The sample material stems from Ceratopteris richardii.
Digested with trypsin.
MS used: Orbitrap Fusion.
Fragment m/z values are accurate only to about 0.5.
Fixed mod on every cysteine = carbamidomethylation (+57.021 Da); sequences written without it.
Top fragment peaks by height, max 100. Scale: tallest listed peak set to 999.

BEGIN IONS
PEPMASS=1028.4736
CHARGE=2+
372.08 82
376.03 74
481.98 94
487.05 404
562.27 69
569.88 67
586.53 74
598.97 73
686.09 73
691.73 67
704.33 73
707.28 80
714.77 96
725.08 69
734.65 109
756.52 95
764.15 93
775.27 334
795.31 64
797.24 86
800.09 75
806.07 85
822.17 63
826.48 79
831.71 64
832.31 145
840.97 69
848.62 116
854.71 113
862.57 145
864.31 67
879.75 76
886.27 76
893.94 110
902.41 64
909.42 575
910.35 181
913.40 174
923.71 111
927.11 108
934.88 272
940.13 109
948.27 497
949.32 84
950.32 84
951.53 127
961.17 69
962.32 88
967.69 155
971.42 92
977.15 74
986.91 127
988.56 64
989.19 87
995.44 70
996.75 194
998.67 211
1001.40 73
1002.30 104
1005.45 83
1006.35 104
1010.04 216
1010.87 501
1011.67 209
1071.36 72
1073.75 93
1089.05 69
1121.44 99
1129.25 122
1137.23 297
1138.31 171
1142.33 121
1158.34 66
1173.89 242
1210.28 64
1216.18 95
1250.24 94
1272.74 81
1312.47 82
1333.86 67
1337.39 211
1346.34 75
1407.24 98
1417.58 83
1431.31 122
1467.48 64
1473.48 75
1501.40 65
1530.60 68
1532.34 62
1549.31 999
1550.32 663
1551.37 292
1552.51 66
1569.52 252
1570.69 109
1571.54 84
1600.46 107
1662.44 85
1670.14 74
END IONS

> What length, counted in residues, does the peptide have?
Its length is 18 residues.

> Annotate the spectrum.
y3-H2O (372.08), b3-H2O (376.03), y4 (487.05), y6 (707.28), y14 2+ (775.27), b7 (806.07), y7 (822.17), y15 2+ (831.71), y8 (909.42), y8 isotope (910.35), y16 2+ (913.40), b10-H2O (1129.25), y10 (1137.23), y10 isotope (1138.31), y11 (1250.24), y12 (1337.39), y14 (1549.31), y14 isotope (1550.32), b14 (1569.52), b14 isotope (1570.69), y15 (1662.44)

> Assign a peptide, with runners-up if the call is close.
ETYLPDSIDISDGYPENK
P(correct): 0.99

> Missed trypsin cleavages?
None.

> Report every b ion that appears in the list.
b7 and b14.

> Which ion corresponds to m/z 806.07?
mz=806.07; ion=b7; description=the first 7 residues (ETYLPDS), charge 1+